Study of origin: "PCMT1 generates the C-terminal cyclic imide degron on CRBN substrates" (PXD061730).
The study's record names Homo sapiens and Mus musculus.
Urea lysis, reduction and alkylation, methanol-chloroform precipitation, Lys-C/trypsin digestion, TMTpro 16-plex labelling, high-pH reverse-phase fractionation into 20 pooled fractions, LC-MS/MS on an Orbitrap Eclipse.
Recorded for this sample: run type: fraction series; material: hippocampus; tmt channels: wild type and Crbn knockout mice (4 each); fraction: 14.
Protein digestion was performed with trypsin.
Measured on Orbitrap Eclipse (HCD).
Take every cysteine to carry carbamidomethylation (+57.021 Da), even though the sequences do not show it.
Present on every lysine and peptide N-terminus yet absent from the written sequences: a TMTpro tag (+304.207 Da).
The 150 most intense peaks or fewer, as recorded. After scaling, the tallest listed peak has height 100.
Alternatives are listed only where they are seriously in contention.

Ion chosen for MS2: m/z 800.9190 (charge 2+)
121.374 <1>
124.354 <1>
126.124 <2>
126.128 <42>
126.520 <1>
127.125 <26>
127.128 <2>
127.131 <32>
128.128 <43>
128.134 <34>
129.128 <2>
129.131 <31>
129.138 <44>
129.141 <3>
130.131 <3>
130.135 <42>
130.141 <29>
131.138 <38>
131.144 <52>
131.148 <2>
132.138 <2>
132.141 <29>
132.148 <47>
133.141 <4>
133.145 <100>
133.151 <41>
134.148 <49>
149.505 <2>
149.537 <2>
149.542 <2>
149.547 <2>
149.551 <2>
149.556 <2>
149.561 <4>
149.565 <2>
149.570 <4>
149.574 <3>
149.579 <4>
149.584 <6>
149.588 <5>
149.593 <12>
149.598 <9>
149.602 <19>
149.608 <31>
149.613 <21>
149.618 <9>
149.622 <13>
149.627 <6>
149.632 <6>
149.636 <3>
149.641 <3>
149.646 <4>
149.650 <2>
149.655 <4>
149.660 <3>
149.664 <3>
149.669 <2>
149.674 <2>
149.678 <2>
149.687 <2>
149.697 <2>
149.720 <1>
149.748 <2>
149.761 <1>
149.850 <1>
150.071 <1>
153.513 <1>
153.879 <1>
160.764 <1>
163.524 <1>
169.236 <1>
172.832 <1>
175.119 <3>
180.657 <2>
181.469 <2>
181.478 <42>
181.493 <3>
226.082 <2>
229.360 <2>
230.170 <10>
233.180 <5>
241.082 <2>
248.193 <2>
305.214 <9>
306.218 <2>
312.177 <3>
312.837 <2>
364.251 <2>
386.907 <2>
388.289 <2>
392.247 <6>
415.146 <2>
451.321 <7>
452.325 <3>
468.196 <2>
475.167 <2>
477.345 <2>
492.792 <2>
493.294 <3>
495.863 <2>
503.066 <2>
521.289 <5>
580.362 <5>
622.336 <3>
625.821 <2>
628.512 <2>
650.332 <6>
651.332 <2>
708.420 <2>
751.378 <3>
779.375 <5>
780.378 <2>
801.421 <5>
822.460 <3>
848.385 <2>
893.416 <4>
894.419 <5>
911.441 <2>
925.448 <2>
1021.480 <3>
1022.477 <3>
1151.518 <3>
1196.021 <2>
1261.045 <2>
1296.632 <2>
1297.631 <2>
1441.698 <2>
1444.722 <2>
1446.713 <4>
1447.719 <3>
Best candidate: SEEENQEK
Probability correct: 0.90
PTMs: only the fixed ones; Formula: C54[13C]14H111N13[15N]4O26; Calculated mass: 1599.8237 Da; Bond coverage: 7 of 7; Measured neutral mass: 1599.823 Da
Labelled peaks: 126.124 is tag reporter | 126.128 is tag reporter | 127.125 is tag reporter | 127.128 is tag reporter | 127.131 is tag reporter | 128.128 is tag reporter | 128.134 is tag reporter | 129.128 is tag reporter | 129.131 is tag reporter | 129.138 is tag reporter | 129.141 is tag reporter | 130.131 is tag reporter | 130.135 is tag reporter | 130.141 is tag reporter | 131.138 is tag reporter | 131.144 is tag reporter | 131.148 is tag reporter | 132.138 is tag reporter | 132.141 is tag reporter | 132.148 is tag reporter | 133.141 is tag reporter | 133.145 is tag reporter | 133.151 is tag reporter | 134.148 is tag reporter | 305.214 is whole tag | 306.218 is whole tag M+1 | 364.251 is a1+ | 392.247 is b1+ | 451.321 is y1+ | 452.325 is y1+ M+1 | 493.294 is a2+ | 521.289 is b2+ | 580.362 is y2+ | 622.336 is a3+ | 650.332 is b3+ | 651.332 is b3+ M+1 | 708.420 is y3+ | 751.378 is a4+ | 779.375 is b4+ | 780.378 is b4+ M+1 | 822.460 is y4+ | 893.416 is b5+ | 1021.480 is b6+ | 1022.477 is b6+ M+1